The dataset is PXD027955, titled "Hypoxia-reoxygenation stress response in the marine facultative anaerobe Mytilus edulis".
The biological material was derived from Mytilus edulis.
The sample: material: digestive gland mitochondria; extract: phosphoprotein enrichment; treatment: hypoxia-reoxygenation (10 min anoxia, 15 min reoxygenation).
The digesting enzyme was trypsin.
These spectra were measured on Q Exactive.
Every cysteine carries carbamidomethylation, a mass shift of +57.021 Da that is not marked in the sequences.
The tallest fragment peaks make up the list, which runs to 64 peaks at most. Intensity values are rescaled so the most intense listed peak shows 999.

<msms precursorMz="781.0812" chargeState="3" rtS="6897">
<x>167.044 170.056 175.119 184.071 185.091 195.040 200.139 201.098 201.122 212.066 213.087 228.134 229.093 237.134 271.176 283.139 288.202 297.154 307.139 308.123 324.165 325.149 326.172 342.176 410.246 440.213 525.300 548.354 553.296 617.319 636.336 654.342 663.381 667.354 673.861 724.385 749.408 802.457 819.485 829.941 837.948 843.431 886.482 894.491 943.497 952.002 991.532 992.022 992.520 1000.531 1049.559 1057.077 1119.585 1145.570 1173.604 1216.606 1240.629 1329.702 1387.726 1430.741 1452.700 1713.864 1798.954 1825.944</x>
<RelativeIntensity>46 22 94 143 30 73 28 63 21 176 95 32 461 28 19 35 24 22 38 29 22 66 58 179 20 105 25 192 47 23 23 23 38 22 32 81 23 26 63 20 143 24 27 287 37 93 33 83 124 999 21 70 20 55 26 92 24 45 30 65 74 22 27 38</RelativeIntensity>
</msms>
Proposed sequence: NNLPDINITIANNDRDFIIR
How sure: 99%
Formula: C101H165N31O33
Mass error: +1.4 ppm
Bonds covered: 13 of 19
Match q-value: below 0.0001
From protein: Protein-serine/threonine kinase (MEDL_60338, A0A8S3US23)
Protein positions: 289-308
Neutral mass: 2340.222 Da
Interpreted peaks: {"y1": 175.12, "int(PD-CO)": 185.09, "int(NL-CO)": 200.14, "a2": 201.10, "b2-NH3": 212.07, "int(PD)": 213.09, "int(NL)": 228.13, "b2": 229.09, "y2-NH3": 271.18, "y2": 288.20, "b3-H2O": 324.17, "b3-NH3": 325.15, "int(LPD)": 326.17, "b3": 342.18, "y6++": 410.25, "int(NLPD)": 440.21, "y4": 548.35, "int(PDINI)": 553.30, "y10++": 617.32, "int(PDINIT)": 654.34, "y5": 663.38, "y17+++": 667.35, "y11++": 673.86, "y12++": 724.39, "y6-NH3": 802.46, "y6": 819.49, "y14++": 837.95, "y15++": 894.49, "y16-NH3++": 943.50, "y16++": 952.00, "y17-H2O++": 991.53, "y17-NH3++": 992.02, "y17-NH3++ isotope": 992.52, "y17++": 1000.53, "y18++": 1057.08, "y9-NH3": 1145.57, "y10-NH3": 1216.61, "y12-NH3": 1430.74}